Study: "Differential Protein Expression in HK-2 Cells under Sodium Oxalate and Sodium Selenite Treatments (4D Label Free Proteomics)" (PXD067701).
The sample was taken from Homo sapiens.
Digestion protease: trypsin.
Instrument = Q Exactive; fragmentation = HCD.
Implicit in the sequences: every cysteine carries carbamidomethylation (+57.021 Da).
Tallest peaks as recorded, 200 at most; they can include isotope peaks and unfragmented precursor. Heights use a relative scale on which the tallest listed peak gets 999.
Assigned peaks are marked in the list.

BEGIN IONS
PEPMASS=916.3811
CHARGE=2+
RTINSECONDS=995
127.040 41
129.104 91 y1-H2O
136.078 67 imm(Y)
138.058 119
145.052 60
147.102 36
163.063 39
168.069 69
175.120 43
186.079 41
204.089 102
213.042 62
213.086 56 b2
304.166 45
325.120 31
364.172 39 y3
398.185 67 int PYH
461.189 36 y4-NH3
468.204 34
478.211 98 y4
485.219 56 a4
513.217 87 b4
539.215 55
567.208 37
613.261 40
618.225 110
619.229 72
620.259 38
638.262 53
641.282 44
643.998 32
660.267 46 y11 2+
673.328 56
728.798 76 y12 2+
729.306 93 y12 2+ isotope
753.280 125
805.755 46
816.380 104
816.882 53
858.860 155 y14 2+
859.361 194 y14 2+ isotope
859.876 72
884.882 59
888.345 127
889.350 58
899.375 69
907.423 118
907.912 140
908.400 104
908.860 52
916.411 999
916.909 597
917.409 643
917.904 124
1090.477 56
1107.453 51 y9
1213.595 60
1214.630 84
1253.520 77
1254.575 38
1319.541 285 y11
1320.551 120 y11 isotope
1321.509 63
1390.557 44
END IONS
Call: DPYHPDHFNCANCGK (confidence 99%)
Modified residues: only the fixed ones
Formula: C77H106N24O25S2
Theoretical neutral mass: 1830.7202 Da
Precursor error: +15.0 ppm
Intensity explained: 24%
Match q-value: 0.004
Cleavage: one end was not made by the enzyme